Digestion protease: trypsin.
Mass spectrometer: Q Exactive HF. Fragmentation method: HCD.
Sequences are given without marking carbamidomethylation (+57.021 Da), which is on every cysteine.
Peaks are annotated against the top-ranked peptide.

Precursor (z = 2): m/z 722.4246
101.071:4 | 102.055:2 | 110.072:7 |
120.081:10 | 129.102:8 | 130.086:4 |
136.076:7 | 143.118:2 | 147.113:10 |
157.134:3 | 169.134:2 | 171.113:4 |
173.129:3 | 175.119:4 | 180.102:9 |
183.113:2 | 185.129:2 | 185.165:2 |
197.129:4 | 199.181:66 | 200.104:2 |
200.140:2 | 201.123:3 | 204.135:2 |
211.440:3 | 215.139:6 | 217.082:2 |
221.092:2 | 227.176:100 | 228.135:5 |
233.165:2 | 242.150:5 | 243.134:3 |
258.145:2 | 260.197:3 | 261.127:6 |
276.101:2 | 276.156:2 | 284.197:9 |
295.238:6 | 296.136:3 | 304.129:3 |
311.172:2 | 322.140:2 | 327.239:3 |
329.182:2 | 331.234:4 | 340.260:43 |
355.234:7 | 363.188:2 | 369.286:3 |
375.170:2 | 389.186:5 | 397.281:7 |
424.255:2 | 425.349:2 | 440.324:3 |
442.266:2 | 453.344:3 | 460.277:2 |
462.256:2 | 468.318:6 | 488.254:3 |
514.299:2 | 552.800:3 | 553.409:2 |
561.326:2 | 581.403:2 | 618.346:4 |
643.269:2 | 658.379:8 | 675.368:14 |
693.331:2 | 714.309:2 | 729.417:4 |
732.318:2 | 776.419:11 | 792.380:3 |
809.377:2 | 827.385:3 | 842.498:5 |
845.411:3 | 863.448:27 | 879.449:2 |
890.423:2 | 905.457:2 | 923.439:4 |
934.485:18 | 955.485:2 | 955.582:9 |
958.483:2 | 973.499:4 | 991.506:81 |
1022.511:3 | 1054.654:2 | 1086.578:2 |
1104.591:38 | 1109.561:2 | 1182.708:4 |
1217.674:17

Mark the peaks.
- y1, 147.11
- y2, 260.20
- y3, 331.23
- y4, 460.28
- y5, 561.33
- y6, 618.35
- y7, 675.37
- y8, 776.42
- y9, 863.45
- y10, 934.49
- y11, 991.51
- y12, 1104.59
- y12 2+, 552.80
- y13, 1217.67
- b2, 227.18
- b3, 340.26
- b4, 453.34
- b6, 581.40
- y1-H2O, 129.10
- y1-NH3, 130.09
- y4-H2O, 442.27
- y7-H2O 2+, 329.18
- y11-H2O, 973.50
- y12-H2O, 1086.58
- a2, 199.18
- a4, 425.35
- a6, 553.41
- internal LG-CO, 143.12
- internal AI-CO, 157.13
- internal LG, 171.11
- internal AI, 185.13
- internal LGA, 242.15
- internal ILG, 284.20
- internal ILGA, 355.23
- internal IILG, 397.28
- imm(E), 102.06

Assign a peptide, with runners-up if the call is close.
LIILGASTGGTEAIK
Confidence in the match: 99%
Looks chimeric with: GYTVVMVEQNFR [z=2] - y1 175.12, b2 221.09, b3 322.14, y5 693.33, y7 923.44, y8 1022.51